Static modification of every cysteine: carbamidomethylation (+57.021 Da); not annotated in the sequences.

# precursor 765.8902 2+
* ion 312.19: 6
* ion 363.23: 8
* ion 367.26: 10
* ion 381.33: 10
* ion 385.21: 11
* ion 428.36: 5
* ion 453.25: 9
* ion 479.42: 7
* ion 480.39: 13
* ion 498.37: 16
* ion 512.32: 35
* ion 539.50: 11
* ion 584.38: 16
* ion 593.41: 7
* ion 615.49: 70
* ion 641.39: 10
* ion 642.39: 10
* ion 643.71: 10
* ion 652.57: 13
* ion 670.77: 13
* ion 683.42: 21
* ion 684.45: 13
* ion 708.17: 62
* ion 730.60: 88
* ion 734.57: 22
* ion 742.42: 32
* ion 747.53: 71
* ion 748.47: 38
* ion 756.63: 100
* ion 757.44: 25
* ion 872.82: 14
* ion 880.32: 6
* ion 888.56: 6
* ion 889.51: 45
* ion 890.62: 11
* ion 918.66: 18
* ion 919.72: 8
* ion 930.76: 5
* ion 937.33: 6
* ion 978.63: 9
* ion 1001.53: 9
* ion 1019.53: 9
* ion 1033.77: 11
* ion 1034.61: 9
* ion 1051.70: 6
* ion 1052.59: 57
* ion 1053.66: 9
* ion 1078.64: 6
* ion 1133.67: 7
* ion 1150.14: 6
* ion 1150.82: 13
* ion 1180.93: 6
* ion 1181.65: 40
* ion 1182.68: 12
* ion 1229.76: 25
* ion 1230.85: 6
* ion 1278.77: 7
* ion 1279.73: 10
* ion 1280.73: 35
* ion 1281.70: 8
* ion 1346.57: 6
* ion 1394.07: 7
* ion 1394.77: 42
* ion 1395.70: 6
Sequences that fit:
1. K[Label:13C(6)15N(2)]NVEYFTEMPVR[Label:13C(6)15N(4)], probability 0.99
Molecular formula: C56[13C]12H105N11[15N]6O20S
Monoisotopic mass: 1529.7667 Da
Share of listed intensity explained: 39%
Taxon: Staphylococcus aureus
Precursor neutral mass: 1529.766 Da
Ion assignments:
| m/z | ion |
|---|---|
| 381.33 | y3 |
| 479.42 | b4 |
| 512.32 | y4 |
| 641.39 | y5 |
| 642.39 | b5 |
| 742.42 | y6 |
| 756.63 | precursor-H2O++ |
| 889.51 | y7 |
| 1001.53 | b8-H2O |
| 1019.53 | b8 |
| 1052.59 | y8 |
| 1053.66 | y8 isotope |
| 1133.67 | b9-NH3 |
| 1181.65 | y9 |
| 1182.68 | y9 isotope |
| 1280.73 | y10 |
| 1281.70 | y10 isotope |
| 1394.77 | y11 |
| 1395.70 | y11 isotope |

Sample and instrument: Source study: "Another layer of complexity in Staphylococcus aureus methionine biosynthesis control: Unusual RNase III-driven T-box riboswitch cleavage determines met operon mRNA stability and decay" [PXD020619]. The sample analysed here came from Staphylococcus aureus subsp. aureus str. Newman. The sample: strain: Newman; material: cells; medium: chemically defined medium without methionine; treatment: methionine addition after methionine deprivation; dose: 10 mM methionine. Peptides were produced with trypsin as the protease. Expect fragment mass errors of up to 0.5 m/z.